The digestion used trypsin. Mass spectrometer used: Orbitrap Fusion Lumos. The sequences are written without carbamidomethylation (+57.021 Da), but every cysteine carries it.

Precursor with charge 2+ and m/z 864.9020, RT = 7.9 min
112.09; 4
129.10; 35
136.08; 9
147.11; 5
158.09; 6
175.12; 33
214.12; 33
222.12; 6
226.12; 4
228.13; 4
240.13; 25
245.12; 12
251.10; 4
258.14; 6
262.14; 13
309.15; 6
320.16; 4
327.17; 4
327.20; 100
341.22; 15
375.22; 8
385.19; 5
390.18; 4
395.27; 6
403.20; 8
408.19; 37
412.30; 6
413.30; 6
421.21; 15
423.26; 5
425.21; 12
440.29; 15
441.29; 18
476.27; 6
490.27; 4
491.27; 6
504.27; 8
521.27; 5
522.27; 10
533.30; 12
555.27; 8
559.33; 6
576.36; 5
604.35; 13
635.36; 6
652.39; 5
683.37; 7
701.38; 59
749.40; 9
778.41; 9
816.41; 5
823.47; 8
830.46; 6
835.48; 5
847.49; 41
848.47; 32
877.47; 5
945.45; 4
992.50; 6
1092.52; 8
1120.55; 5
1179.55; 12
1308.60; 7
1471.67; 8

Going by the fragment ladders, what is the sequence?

Precursor m/z 864.9020, charge 2+, neutral mass 1727.789 Da.

Start at 19.018 (water plus a proton) and follow the y series from the C-terminus:
y1 147.11: +128.09 = K
y2 262.14: +115.03 = D
y3 375.22: +113.08 = L/I
y4 476.27: +101.05 = T
y5 533.30: +57.03 = G
y7 701.38: +168.08 = a gap that could be A + P
y8 816.41: +115.03 = D
y9 945.45: +129.04 = E
y10 1092.52: +147.07 = F
y11 1179.55: +87.03 = S
y12 1308.60: +129.05 = E
y13 1471.67: +163.07 = Y
Step from the last y ion to MH+: 257.13 = a gap that could be A + W, or E + K

Start at 1.007 (a proton) and follow the b series from the N-terminus:
b2 258.14: +257.13 = a gap that could be A + W, or E + K, or R + T
b3 421.21: +163.07 = Y

Result: (257.13 Da)YESFED(168.08 Da)GTLDK, incomplete where a mass is shown. Mass does not tell L from I, so L stands for either.

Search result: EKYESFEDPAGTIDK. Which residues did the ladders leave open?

The gap of 257.13 is EK, calculated 257.138.
The gap of 168.08 is PA, calculated 168.090.
The whole peptide comes to 1727.789 Da, against 1727.789 measured.

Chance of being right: 0.99
Assignments:
701.38 → y7
129.10 → y1-H2O
240.13 → b2-H2O
421.21 → b3
262.14 → y2
533.30 → y5
1179.55 → y11
136.08 → Y immonium
1471.67 → y13
1092.52 → y10
403.20 → b3-H2O
375.22 → y3
1308.60 → y12
683.37 → y7-H2O
258.14 → b2
476.27 → y4
147.11 → y1
816.41 → y8
226.12 → int. PAG
327.17 → int. PAGT
945.45 → y9